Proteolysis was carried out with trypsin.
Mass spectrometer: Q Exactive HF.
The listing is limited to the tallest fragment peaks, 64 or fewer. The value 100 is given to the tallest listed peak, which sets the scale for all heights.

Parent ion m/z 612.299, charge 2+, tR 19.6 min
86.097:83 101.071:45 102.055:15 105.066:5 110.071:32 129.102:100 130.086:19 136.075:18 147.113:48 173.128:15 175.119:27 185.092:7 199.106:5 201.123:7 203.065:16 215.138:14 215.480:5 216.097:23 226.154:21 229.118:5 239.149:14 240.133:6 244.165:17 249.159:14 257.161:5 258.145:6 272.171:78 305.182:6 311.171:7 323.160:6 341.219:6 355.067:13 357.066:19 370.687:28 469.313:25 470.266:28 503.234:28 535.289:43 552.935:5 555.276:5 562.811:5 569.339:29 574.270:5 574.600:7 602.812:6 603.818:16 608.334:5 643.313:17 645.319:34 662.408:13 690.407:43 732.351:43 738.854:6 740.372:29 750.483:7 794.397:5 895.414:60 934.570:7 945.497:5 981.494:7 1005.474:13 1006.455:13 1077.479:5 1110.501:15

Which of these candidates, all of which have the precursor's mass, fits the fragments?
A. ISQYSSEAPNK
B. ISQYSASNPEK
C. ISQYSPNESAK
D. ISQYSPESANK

The answer is C. Matched b and y ion counts: 8 for A, 8 for B, 10 for C and 8 for D.

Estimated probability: 99%
Marked peaks: y1 147.11; y3 305.18; y6 645.32; y6++ 323.16; y7 732.35; y8 895.41; y10 1110.50; b2 201.12; b9 1006.46; b10 1077.48; y1-H2O 129.10; y1-NH3 130.09; y9-H2O 1005.47; y9-H2O++ 503.23; b3-H2O 311.17; a2 173.13; Imm-L/I 86.10; Imm-Q 101.07; Imm-E 102.06; Imm-Y 136.08